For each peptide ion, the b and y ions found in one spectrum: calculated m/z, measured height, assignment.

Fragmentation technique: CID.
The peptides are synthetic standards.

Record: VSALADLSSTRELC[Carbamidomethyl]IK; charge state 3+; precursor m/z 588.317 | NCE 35
(187.108 6) b2
(258.145 5) b3
(260.197 2) y2
(267.159 1) y4^2
(331.681 1) y5^2
(371.229 6) b4
(420.228 1) y3
(442.266 8) b5
(460.255 7) y7^2
(503.771 20) y8^2
(533.312 4) y4
(547.287 9) y9^2
(551.299 7) b11^2
(557.293 6) b6
(603.829 17) y10^2
(615.820 2) b12^2
(661.343 31) y11^2
(662.354 4) y5
(670.377 2) b7
(672.362 2) b13^2
(696.861 100) y12^2
(752.377 6) b14^2
(753.403 48) y13^2
(757.409 8) b8
(788.922 83) y14^2
(818.455 3) y6
(832.438 58) y15^2
(844.441 2) b9
(919.503 1) y7
(945.489 1) b10
(1006.535 1) y8
(1101.590 1) b11

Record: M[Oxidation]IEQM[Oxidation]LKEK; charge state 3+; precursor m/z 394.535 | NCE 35
(147.113 4) y1
(202.629 1) y3^2
(259.171 1) y4^2
(261.127 13) b2
(276.155 2) y2
(332.689 5) y5^2
(390.169 1) b3
(404.250 2) y3
(461.239 100) y7^2
(517.781 25) y8^2
(518.228 28) b4
(518.246 28) b8^2
(664.370 1) y5
(665.263 1) b5
(778.347 2) b6
(792.428 1) y6
(906.442 1) b7

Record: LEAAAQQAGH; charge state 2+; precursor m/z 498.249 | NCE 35
(156.077 3) y1
(213.098 4) y2
(243.134 40) b2
(284.135 7) y3
(306.148 2) y6^2
(314.171 17) b3
(341.667 1) y7^2
(377.186 18) y8^2
(385.208 13) b4
(412.194 15) y4
(441.707 5) y9^2
(456.245 11) b5
(540.253 18) y5
(584.304 7) b6
(611.290 40) y6
(682.327 28) y7
(712.362 7) b7
(753.364 100) y8
(783.400 5) b8
(840.421 3) b9
(882.406 3) y9

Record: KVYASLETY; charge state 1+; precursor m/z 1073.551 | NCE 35
(391.234 3) b3
(412.171 1) y3
(462.271 10) b4
(525.255 1) y4
(549.303 9) b5
(612.288 2) y5
(662.387 43) b6
(683.325 3) y6
(791.430 89) b7
(846.388 12) y7
(892.477 100) b8
(945.456 2) y8

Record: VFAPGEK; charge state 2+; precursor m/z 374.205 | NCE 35
(147.113 45) y1
(247.144 36) b2
(251.137 3) y5^2
(276.155 1) y2
(318.181 17) b3
(324.671 2) y6^2
(333.177 2) y3
(415.234 1) b4
(430.230 16) y4
(472.255 1) b5
(501.267 100) y5
(601.298 2) b6
(648.335 15) y6

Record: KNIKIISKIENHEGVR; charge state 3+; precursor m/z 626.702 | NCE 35
(175.119 1) y1
(243.145 5) b2
(274.187 11) y2
(299.159 10) y5^2
(299.208 10) b5^2
(331.209 28) y3
(356.180 20) y6^2
(356.229 20) b3
(399.266 4) b7^2
(460.251 15) y4
(463.313 23) b8^2
(477.244 29) y8^2
(484.324 21) b4
(541.291 42) y9^2
(584.377 100) b10^2
(584.807 46) y10^2
(597.310 31) y5
(597.408 31) b5
(641.349 17) y11^2
(641.398 17) b11^2
(697.891 45) y12^2
(710.492 14) b6
(711.353 31) y6
(761.939 66) y13^2
(774.449 15) b13^2
(797.524 11) b7
(802.960 50) b14^2
(818.481 45) y14^2
(840.396 22) y7
(852.494 35) b15^2
(875.502 63) y15^2
(925.619 6) b8
(953.480 21) y8
(1038.703 2) b9
(1081.575 2) y9
(1167.746 1) b10
(1168.607 3) y10
(1281.691 1) y11
(1281.789 1) b11

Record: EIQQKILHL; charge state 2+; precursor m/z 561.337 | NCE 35
(243.134 4) b2
(248.168 1) y4^2
(269.161 39) y2
(312.216 1) y5^2
(314.177 1) b5^2
(371.193 5) b3
(376.245 1) y6^2
(382.245 17) y3
(427.261 1) b7^2
(440.274 21) y7^2
(495.790 100) b8^2
(496.816 51) y8^2
(499.251 3) b4
(623.424 22) y5
(627.346 4) b5
(740.430 11) b6
(751.482 19) y6
(853.514 28) b7
(879.541 16) y7
(990.573 1) b8
(992.625 1) y8

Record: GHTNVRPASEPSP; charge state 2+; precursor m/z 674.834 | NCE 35
(195.088 3) b2
(203.103 2) y2
(296.135 6) b3
(300.155 16) y3
(333.178 1) b6^2
(381.704 1) b7^2
(410.178 2) b4
(417.222 1) b8^2
(420.714 1) y8^2
(429.198 3) y4
(460.738 1) b9^2
(470.248 1) y9^2
(509.247 9) b5
(525.260 5) b10^2
(527.270 2) y10^2
(573.786 14) b11^2
(577.794 5) y11^2
(587.267 2) y6
(617.302 100) b12^2
(646.323 4) y12^2
(684.320 12) y7
(762.401 1) b7
(833.438 7) b8
(840.421 16) y8
(920.470 6) b9
(939.489 5) y9
(1049.512 39) b10
(1053.532 15) y10
(1146.565 1) b11
(1154.580 22) y11
(1233.597 2) b12